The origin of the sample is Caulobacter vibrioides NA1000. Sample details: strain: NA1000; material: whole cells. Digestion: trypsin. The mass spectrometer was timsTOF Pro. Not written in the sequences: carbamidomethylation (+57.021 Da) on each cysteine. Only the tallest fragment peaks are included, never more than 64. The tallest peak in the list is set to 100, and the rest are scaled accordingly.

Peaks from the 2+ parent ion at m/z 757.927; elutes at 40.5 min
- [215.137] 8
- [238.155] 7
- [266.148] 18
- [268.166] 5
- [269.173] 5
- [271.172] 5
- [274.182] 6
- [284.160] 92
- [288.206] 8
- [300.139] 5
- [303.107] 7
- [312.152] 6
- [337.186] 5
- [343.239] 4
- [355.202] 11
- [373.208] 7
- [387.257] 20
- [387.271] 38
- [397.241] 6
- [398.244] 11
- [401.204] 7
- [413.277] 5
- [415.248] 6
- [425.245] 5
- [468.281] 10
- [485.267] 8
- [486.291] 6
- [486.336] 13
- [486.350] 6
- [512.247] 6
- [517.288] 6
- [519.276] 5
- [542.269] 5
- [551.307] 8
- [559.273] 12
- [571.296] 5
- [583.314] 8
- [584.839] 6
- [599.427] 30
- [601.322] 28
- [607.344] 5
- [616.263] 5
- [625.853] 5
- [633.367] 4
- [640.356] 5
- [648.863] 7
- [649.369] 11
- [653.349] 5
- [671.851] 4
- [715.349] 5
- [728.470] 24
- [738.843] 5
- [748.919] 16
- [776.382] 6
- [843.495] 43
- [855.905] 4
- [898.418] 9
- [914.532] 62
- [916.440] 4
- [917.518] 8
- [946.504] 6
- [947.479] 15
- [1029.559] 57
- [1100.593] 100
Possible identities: {"LSTIADADEIVVLR": "very strong"}
PTMs: none | Elemental formula: C66H115N17O23 | Calculated monoisotopic mass: 1513.8352 Da | Intensity explained: 69% | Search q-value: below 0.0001 | Source protein: Fe-S cluster assembly ABC-type transport system, permease and ATPase components (CCNA_01374, A0A0H3C7S0) | Species: Caulobacter vibrioides | Observed mass: 1513.839 Da | Order not shown by the fragments: L1-T3, L13-R14
Assigned peaks:
- [215.137] 8 int(TI)
- [238.155] 7 n/a
- [266.148] 18 n/a
- [268.166] 5 n/a
- [269.173] 5 n/a
- [271.172] 5 y(2)-NH3
- [274.182] 6 n/a
- [284.160] 92 b(3)-H2O
- [288.206] 8 y(2)
- [300.139] 5 n/a
- [303.107] 7 n/a
- [312.152] 6 n/a
- [337.186] 5 n/a
- [343.239] 4 n/a
- [355.202] 11 n/a
- [373.208] 7 int(STIA)
- [387.257] 20 n/a
- [387.271] 38 y(3)
- [397.241] 6 b(4)-H2O
- [398.244] 11 n/a
- [401.204] 7 int(TIAD)
- [413.277] 5 n/a
- [415.248] 6 b(4)
- [425.245] 5 n/a
- [468.281] 10 b(5)-H2O
- [485.267] 8 n/a
- [486.291] 6 b(5)
- [486.336] 13 y(4)
- [486.350] 6 n/a
- [512.247] 6 n/a
- [517.288] 6 n/a
- [519.276] 5 n/a
- [542.269] 5 n/a
- [551.307] 8 n/a
- [559.273] 12 n/a
- [571.296] 5 n/a
- [583.314] 8 b(6)-H2O
- [584.839] 6 n/a
- [599.427] 30 y(5)
- [601.322] 28 b(6)
- [607.344] 5 y(11)²⁺
- [616.263] 5 n/a
- [625.853] 5 n/a
- [633.367] 4 n/a
- [640.356] 5 n/a
- [648.863] 7 y(12)-H2O²⁺
- [649.369] 11 n/a
- [653.349] 5 n/a
- [671.851] 4 n/a
- [715.349] 5 n/a
- [728.470] 24 y(6)
- [738.843] 5 n/a
- [748.919] 16 parent-H2O²⁺
- [776.382] 6 n/a
- [843.495] 43 y(7)
- [855.905] 4 n/a
- [898.418] 9 b(9)-H2O
- [914.532] 62 y(8)
- [916.440] 4 b(9)
- [917.518] 8 n/a
- [946.504] 6 n/a
- [947.479] 15 n/a
- [1029.559] 57 y(9)
- [1100.593] 100 y(10)